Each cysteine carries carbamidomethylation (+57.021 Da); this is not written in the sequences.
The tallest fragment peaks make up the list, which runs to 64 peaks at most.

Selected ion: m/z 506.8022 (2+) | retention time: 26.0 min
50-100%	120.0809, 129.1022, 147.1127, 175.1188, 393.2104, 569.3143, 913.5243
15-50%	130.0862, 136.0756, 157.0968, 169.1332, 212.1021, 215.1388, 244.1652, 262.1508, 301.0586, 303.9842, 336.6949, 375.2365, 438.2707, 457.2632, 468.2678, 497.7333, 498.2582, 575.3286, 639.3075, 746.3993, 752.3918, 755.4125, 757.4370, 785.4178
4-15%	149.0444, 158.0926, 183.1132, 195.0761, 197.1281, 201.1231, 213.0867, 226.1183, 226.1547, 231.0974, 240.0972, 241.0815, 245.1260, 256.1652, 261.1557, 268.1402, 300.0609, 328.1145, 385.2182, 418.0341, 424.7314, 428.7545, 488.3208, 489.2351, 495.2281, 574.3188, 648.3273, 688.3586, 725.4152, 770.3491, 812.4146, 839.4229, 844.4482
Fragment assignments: y1 +K (147.1127), y2 +P (244.1652), y4 +PP (438.2707), y6 +YR (757.4370), y7++ +V (428.7545), y8 +G (913.5243), y8++ (457.2632), b2 +VG (157.0968), b3 +V (256.1652), b5 +YR (575.3286), b6++ +P (336.6949), b7++ +P (385.2182), y1-NH3 (130.0862), y2-H2O (226.1547), a2 (129.1022), imm Y (136.0756)
Best match: VGVYRPPPK, probability 99%
Modified residues: none
Elemental formula: C48H77N13O11
Theoretical neutral mass: 1011.5866 Da
Share of listed intensity explained: 36%
Organism: Homo sapiens
Precursor neutral mass: 1011.590 Da
Specificity: one end was not made by the enzyme
Residues whose order the peaks leave open: Y4-R5

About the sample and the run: Sample from Homo sapiens. Recorded for this sample: run type: blank. Proteins were proteolysed with trypsin. The mass spectrometer used was Q Exactive HF, with HCD as the fragmentation method.